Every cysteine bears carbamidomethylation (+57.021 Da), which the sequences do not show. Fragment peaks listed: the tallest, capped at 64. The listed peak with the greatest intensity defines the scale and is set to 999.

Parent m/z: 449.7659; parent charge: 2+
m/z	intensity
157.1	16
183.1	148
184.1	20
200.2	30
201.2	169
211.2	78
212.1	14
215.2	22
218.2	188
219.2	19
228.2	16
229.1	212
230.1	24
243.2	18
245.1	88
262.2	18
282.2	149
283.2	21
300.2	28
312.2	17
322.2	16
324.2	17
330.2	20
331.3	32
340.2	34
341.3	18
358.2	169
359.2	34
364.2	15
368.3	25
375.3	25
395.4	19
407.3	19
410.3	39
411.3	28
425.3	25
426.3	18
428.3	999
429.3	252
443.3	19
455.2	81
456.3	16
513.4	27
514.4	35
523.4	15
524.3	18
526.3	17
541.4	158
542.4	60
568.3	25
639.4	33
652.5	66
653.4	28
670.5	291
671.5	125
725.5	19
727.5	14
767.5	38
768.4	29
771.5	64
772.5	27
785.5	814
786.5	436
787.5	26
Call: IDEIPIAK
Probability correct: 99%
PTMs: none
Calculated monoisotopic mass: 897.5171 Da
Explained intensity: 76%
Bond coverage: 6 of 7
Order not shown by the fragments: A7-K8
Peak labels:
| m/z | ion |
|---|---|
| 200.2 | y(2)-18 |
| 201.2 | a(2) or y(2)-17 |
| 211.2 | b(2)-18 |
| 218.2 | y(2) |
| 229.1 | b(2) |
| 331.3 | y(3) |
| 340.2 | b(3)-18 |
| 358.2 | b(3) |
| 359.2 | b(3) 13C |
| 410.3 | y(4)-18 |
| 428.3 | y(4) |
| 429.3 | y(4) 13C |
| 541.4 | y(5) |
| 542.4 | y(5) 13C |
| 568.3 | b(5) |
| 652.5 | y(6)-18 |
| 670.5 | y(6) |
| 671.5 | y(6) 13C |
| 767.5 | y(7)-18 |
| 785.5 | y(7) |
| 786.5 | y(7) 13C |

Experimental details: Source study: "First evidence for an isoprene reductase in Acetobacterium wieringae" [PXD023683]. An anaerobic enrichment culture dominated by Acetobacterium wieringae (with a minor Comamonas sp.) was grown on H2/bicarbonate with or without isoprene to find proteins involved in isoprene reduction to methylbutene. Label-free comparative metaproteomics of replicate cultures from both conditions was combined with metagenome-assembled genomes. Digested with trypsin. The peptide ions were fragmented by HCD; the mass spectrometer was Orbitrap Fusion Lumos. MS2 resolution: low (0.5 m/z tolerance).